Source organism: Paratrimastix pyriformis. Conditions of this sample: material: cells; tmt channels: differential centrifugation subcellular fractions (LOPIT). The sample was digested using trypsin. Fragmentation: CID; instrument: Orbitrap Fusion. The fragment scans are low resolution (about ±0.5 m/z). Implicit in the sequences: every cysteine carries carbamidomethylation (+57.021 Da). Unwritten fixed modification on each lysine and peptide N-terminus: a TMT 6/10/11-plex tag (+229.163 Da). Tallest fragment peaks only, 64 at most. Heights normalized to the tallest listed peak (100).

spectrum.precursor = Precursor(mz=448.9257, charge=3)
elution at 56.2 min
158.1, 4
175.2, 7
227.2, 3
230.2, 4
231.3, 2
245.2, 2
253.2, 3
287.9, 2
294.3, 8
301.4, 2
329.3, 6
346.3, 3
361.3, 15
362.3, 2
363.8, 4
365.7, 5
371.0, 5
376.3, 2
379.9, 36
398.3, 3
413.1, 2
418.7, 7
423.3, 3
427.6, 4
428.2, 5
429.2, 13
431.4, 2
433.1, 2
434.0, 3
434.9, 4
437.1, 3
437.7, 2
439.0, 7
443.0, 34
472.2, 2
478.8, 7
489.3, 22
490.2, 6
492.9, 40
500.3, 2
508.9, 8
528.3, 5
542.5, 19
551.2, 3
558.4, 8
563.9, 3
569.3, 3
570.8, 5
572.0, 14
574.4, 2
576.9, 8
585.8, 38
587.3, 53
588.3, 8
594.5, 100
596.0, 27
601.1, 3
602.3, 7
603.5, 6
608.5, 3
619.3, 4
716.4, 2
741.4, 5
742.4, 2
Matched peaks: y1 +R at 175.2 | y3 +VS at 361.3 | y5 +PE at 587.3 | y5++ at 294.3 | y7++ +IR at 429.2 | y8++ +C at 508.9 | b1 +V at 329.3 | b2 +C at 489.3 | b3 +I at 602.3 | b4++ +R at 379.9 | b6++ +PE at 492.9 | b7++ +V at 542.5 | b8++ +S at 585.8 | b8-H2O++ at 576.9 | a3 at 574.4 | precursor-H2O+++ at 443.0 | y3 M+1 at 362.3 | y5 M+1 at 588.3
Top hit: VCIRPEVSR
Estimated probability: 0.99
Modifications: only the fixed ones
Molecular formula: C54[13C]4H102N17[15N]O16S
Calculated mass: 1343.7546 Da
Precursor mass error: +0.5 ppm
Cleavages seen: 7 of 8
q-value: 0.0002
Source protein: Calnexin (PAPYR_413, A0ABQ8UVM9)
Location: 311-319
Neutral mass: 1343.755 Da